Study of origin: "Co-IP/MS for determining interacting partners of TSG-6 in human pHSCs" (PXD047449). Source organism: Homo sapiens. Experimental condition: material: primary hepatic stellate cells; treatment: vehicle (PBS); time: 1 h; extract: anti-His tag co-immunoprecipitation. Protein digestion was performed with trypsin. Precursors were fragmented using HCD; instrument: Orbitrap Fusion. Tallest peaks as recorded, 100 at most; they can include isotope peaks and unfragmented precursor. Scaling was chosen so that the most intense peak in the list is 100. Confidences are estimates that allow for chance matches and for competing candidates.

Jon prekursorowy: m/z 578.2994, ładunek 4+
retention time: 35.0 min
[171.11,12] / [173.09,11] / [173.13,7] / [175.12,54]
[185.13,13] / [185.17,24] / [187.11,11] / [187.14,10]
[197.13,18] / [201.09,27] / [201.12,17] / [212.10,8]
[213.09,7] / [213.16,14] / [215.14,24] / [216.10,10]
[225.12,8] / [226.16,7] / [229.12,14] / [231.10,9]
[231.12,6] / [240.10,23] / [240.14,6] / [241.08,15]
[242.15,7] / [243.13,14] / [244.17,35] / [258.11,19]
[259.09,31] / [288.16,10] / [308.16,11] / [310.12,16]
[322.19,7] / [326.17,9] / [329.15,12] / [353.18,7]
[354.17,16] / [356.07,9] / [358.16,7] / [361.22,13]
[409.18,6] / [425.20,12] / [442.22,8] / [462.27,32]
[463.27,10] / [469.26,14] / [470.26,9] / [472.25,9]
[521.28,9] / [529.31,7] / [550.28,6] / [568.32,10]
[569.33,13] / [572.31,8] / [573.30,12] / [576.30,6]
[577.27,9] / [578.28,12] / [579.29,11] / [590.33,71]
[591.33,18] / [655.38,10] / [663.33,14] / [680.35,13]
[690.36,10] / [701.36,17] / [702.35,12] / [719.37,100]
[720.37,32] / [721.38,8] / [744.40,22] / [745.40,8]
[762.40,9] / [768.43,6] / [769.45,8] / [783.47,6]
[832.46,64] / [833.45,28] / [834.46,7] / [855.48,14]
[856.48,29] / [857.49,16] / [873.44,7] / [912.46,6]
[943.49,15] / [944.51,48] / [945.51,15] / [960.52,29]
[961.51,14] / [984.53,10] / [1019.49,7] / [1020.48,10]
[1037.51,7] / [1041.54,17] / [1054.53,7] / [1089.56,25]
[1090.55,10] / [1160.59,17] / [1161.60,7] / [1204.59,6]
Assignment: QKHSQAVEELAEQLEQTK(+58.01)R
Chance of being right: 75%
Precursor neutral mass: 2309.168 Da
Assignments:
175.12	y1
240.14	b2-NH3
329.15	int AEQ
358.16	int VEE
361.22	y2
462.27	y3
463.27	y3 13C
472.25	y7-NH3^2
572.31	y4-H2O
573.30	y4-NH3
590.33	y4
591.33	y4 13C
663.33	b6-NH3
680.35	b6
701.36	y5-H2O
719.37	y5
720.37	y5 13C
721.38	y5 13C2
762.40	b7-NH3
832.46	y6
833.45	y6 13C
834.46	y6 13C2
943.49	y7-NH3
960.52	y7
1019.49	b9-H2O
1020.48	b9-NH3
1037.51	b9
1089.56	y8
1160.59	y9
1161.60	y9 13C
1204.59	b11-NH3